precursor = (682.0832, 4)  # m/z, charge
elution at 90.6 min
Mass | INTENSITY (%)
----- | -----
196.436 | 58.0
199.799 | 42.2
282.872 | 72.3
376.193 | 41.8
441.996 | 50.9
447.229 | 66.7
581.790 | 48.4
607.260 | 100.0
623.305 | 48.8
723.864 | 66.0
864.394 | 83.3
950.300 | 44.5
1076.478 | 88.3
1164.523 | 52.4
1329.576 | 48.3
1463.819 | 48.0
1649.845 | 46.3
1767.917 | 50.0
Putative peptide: TNHIGHAGFLNTVTVSPDGSLC[+57.0215]ASGGR
Match confidence: about even
Precursor neutral mass: 2724.304 Da
Annotation:
* 376.19 = y4
* 447.23 = y5 +A
* 607.26 = y6 +C[+57.0215]
* 864.39 = y9 +GSL
* 1076.48 = y11 +PD
* 581.79 = b11²⁺
* 1649.85 = b16
* 623.31 = b12-H2O²⁺
* 723.86 = b14-NH3²⁺

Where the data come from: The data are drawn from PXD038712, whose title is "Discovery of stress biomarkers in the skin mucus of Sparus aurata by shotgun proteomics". Sample source (organism): Sparus aurata. Experimental condition: material: skin mucus; treatment: hypoxia. Digestion protease: trypsin. The mass spectrometer used for acquisition was Q Exactive.